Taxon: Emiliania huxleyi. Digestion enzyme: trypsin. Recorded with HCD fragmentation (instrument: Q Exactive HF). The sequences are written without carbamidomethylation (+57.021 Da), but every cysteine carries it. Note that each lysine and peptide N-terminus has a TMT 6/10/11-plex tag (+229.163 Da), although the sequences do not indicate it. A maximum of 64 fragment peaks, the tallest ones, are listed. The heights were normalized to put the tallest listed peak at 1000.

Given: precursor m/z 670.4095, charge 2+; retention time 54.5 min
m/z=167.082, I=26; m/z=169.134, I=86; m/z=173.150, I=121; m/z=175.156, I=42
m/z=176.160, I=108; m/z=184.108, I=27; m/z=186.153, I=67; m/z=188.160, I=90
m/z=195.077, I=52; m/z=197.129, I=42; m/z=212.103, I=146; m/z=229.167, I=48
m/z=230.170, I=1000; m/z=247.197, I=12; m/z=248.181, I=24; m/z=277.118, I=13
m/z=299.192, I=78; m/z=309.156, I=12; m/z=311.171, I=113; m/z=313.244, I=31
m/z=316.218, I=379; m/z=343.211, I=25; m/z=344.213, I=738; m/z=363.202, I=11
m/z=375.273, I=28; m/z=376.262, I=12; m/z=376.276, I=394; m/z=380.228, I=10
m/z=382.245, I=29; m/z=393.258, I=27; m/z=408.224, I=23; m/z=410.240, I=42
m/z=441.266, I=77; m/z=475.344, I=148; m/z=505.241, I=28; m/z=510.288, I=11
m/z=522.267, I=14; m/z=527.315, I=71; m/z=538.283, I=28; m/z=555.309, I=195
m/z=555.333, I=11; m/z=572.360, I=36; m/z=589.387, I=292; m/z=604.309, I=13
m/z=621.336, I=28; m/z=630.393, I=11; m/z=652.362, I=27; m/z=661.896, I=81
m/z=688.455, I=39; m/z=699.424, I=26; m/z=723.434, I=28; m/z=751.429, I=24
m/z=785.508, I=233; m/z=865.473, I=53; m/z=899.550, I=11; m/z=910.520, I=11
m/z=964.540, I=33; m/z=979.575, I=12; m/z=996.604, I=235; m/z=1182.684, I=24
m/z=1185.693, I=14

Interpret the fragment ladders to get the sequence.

The uncharged mass of the precursor at m/z 670.4095 (2+) is 1338.804 Da.

y ladder as read from the C-terminus, with water plus a proton (19.018) as the base:
y1 376.276: +357.258 = K(+229.16)
y2 475.344: +99.068 = V
y3 589.387: +114.043 = N
y4 688.455: +99.068 = V
y5 785.508: +97.053 = P
y6 899.550: +114.042 = N
y7 996.604: +97.054 = P
What is left from the last y ion to MH+: 343.21 = N with the terminal +229.16

b series read N-terminus first; origin at a proton (1.007):
b1 344.213: +343.206 = N with the terminal +229.16
b2 441.266: +97.053 = P
b3 555.309: +114.043 = N
b4 652.362: +97.053 = P
b5 751.429: +99.067 = V
b6 865.473: +114.044 = N
b7 964.540: +99.067 = V
Going from the last b ion to the whole peptide (MH+ minus water): 357.26 = K(+229.16)

This spectrum was matched to NPNPVNVK, which has a computed mass of 1338.803 Da.

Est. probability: 0.99
Fragment annotation: int PV-CO at 169.134, int PN-CO at 184.108, int PV at 197.129, int PN at 212.103, cleaved tag at 230.170, int PNP at 309.156, int NPV at 311.171, a1 at 316.218, b1 at 344.213, y1 at 376.276, y5²⁺ at 393.258, int PNPV at 408.224, int PVNV at 410.240, b2 at 441.266, y2 at 475.344, int PNPVN at 522.267, a3 at 527.315, b3-NH3 at 538.283, b3 at 555.309, y3-NH3 at 572.360, y3 at 589.387, int PNPVNV at 621.336, b4 at 652.362, precursor-NH3²⁺ at 661.896, y4 at 688.455, a5 at 723.434, b5 at 751.429, y5 at 785.508, b6 at 865.473, y6 at 899.550, b7 at 964.540, y7-NH3 at 979.575, y7 at 996.604